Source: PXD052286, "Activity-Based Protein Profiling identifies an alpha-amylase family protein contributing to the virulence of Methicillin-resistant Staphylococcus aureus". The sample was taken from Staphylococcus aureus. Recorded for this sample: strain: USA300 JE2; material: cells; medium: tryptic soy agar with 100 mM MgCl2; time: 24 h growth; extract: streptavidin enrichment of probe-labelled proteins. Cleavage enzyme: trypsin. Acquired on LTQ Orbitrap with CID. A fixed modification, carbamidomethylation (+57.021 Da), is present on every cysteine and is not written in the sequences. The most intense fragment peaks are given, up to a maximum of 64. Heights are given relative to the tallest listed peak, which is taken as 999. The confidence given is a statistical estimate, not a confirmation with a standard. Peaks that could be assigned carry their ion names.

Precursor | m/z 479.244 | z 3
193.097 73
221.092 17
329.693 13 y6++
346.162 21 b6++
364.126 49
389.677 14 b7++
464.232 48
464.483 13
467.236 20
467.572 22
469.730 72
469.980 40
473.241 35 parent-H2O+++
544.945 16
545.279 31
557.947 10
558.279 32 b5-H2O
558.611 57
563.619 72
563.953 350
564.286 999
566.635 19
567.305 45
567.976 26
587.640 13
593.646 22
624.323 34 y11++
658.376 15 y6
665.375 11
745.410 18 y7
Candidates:
* STHHIDSPSEVVK (confidence 75%)